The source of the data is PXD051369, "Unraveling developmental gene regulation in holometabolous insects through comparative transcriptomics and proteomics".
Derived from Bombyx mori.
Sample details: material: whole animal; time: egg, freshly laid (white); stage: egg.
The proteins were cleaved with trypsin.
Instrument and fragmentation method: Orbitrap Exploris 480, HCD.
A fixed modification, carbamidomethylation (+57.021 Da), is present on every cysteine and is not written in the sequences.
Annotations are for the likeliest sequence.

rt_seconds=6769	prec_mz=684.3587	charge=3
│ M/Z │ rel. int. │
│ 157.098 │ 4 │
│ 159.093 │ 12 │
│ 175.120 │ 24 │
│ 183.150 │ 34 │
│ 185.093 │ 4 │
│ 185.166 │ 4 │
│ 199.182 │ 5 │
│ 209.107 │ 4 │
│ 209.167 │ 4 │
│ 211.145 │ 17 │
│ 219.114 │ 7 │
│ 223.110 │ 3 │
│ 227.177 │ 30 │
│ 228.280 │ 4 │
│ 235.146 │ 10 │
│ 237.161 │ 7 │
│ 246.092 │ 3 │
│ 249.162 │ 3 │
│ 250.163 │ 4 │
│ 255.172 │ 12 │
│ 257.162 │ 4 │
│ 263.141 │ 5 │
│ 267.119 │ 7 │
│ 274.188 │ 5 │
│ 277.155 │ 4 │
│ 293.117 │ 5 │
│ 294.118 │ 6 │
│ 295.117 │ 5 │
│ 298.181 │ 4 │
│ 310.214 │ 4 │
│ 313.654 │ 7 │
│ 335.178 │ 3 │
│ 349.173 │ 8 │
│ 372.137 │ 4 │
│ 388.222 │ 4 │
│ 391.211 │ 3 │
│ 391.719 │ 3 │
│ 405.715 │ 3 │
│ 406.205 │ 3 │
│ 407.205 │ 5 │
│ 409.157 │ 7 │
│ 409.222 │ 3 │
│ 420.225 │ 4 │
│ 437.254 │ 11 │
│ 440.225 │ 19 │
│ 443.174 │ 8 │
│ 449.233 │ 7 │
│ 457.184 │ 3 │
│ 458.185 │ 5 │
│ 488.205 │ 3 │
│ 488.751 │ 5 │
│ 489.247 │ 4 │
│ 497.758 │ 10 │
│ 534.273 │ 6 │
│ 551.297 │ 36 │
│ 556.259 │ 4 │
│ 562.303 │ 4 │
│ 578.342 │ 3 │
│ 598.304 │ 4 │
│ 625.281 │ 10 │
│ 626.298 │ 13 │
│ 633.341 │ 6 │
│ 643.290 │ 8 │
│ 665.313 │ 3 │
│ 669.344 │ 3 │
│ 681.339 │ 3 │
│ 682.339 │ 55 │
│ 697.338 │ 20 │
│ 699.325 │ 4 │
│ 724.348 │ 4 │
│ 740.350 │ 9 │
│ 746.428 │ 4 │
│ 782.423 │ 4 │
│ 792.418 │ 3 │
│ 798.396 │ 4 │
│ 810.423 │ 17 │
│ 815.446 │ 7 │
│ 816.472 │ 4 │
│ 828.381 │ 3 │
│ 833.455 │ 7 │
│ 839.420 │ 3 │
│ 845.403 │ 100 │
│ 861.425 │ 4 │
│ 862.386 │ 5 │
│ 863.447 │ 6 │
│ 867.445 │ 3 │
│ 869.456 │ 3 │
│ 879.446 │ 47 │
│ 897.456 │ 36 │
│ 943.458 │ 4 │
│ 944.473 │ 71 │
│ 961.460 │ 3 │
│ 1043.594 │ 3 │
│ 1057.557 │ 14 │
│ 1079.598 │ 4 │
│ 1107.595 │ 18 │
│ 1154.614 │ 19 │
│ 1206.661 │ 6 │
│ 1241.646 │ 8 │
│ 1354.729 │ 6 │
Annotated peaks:
y1 +R 175.120
y2 +V 274.188
y3 +Y 437.254
y4 +N 551.297
y5 +M 682.339
y6 +Y 845.403
y7 +V 944.473
y8 +I 1057.557
y9 +P 1154.614
y10 +S 1241.646
y11 +L 1354.729
b2 +[+42.0106]-IV 255.172
b5 +SM[+15.9949]H 626.298
b5++ 313.654
b6 +A 697.338
b6++ 349.173
b7 +L 810.423
b7++ 405.715
b8 +S 897.456
b8++ 449.233
b9++ +P 497.758
b10 +I 1107.595
b11 +V 1206.661
y2-NH3 257.162
y3-NH3 420.225
y4-NH3 534.273
y5-NH3 665.313
y6-NH3 828.381
b2-H2O 237.161
b5-CH4SO 562.303
b6-CH4SO 633.341
b7-CH4SO 746.428
b7-H2O 792.418
b8-CH4SO 833.455
b8-H2O 879.446
b8-H2O++ 440.225
b9-H2O++ 488.751
b10-CH4SO 1043.594
a2 227.177
a5 598.304
a6 669.344
a8 869.456
a10 1079.598
int SP-CO 157.098
int PI-CO 183.150
int SP 185.093
int HA 209.107
int PI 211.145
int VY-CO 235.146
int MN 246.092
int VY 263.141
int LSP 298.181
int PIV 310.214
int SM[+15.9949]H 372.137
int YMN 409.157
int HALS 409.222
int SM[+15.9949]HA 443.174
Best hit: [+42.0106]-IVSM[+15.9949]HALSPIVYMNYVR (0.75) or [+42.0106]-IVSMH[+15.9949]ALSPIVYMNYVR (0.05)